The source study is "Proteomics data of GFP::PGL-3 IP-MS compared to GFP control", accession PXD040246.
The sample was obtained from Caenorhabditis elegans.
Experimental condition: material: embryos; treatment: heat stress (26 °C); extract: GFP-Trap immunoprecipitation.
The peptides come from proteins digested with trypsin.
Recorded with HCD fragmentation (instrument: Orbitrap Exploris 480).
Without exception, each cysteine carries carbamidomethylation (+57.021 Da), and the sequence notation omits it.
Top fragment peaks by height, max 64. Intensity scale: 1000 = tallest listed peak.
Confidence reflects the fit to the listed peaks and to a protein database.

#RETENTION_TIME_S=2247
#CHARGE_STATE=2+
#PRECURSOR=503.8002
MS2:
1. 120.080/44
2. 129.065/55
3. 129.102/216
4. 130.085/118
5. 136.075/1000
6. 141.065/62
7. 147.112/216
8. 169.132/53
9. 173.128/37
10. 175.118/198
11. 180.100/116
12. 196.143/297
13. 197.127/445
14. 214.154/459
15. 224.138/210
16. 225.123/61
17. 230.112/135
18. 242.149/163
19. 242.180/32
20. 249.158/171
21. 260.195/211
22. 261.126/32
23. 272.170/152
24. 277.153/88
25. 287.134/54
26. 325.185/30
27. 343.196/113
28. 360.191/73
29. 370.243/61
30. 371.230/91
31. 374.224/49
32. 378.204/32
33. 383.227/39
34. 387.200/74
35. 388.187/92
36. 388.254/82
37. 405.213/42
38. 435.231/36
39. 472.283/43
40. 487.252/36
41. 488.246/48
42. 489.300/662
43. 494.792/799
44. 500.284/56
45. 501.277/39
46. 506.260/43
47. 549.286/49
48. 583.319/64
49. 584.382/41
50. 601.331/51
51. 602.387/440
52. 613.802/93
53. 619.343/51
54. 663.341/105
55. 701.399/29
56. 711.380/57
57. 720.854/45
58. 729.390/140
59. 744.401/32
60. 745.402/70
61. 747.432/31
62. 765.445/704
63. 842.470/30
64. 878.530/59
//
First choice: QLYLTQLK, probability 99%
Modified residues: none | Calculated mass: 1005.5859 Da | Precursor error: -0.0 ppm | Intensity explained: 73% | Bond coverage: 7 of 7 | From protein: PH domain-containing protein (tbc-2, Q23419) | Position in protein: 895-902 | Taxon: Caenorhabditis elegans | Neutral mass: 1005.586 Da
Peak assignments:
mz,ion
129.102,y1-H2O
130.085,y1-NH3
136.075,Imm-Y
147.112,y1
214.154,a2
224.138,b2-H2O
225.123,b2-NH3
230.112,internal TQ
242.149,b2
249.158,internal LY-CO
260.195,y2
277.153,internal LY
325.185,internal LTQ-H2O
343.196,internal LTQ
370.243,y3-H2O
371.230,y3-NH3
374.224,y6-H2O++
383.227,y6++
387.200,b3-H2O
388.187,b3-NH3
388.254,y3
405.213,b3
489.300,y4
494.792,precursor-H2O++
500.284,b4-H2O
506.260,internal YLTQ
601.331,b5-H2O
602.387,y5
619.343,b5
729.390,b6-H2O
747.432,y6-H2O
765.445,y6
842.470,b7-H2O
878.530,y7